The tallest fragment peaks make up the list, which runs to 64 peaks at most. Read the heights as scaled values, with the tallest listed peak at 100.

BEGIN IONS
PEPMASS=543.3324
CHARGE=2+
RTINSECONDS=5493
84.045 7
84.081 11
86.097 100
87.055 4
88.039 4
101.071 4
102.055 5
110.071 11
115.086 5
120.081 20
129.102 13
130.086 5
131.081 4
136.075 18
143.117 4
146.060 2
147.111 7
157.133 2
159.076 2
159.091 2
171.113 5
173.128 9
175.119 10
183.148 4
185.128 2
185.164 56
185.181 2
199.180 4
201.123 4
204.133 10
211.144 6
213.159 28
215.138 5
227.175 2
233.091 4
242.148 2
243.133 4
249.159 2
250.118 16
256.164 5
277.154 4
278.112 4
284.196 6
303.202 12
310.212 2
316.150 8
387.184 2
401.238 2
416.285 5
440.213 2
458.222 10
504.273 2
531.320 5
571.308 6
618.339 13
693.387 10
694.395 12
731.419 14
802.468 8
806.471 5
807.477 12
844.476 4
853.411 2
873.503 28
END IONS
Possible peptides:
- LVAALSDIVGK: secure
Elemental formula: C49H88N12O15 | Calculated mass: 1084.6492 Da | Precursor mass error: +1.0 ppm | Share of listed intensity explained: 62% | Bonds covered: 8 of 10 | Taxon: Mytilus edulis | Precursor neutral mass: 1084.650 Da | Residues whose order the peaks leave open: L1-V2, S6-D7
Fragment matches:
| m/z | ion |
|---|---|
| 84.081 | immonium K-NH3 |
| 86.097 | immonium L/I |
| 88.039 | immonium D |
| 129.102 | y_1-H2O |
| 130.086 | y_1-NH3 |
| 143.117 | VA-CO internal |
| 147.111 | y_1 |
| 157.133 | AL-CO internal |
| 171.113 | VA internal |
| 173.128 | LS-CO internal |
| 185.128 | AL internal |
| 185.164 | a_2 |
| 201.123 | LS internal |
| 204.133 | y_2 |
| 213.159 | b_2 |
| 242.148 | VAA internal |
| 256.164 | AAL internal |
| 284.196 | b_3 |
| 303.202 | y_3 |
| 316.150 | LSD internal |
| 387.184 | ALSD internal |
| 416.285 | y_4 |
| 618.339 | y_6 |
| 731.419 | y_7 |
| 802.468 | y_8 |
| 873.503 | y_9 |

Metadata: The biological material was derived from Mytilus edulis. Experimental condition: material: digestive gland mitochondria; extract: phosphoprotein enrichment; treatment: normoxic control. Digestion was done with trypsin. Instrument = Q Exactive.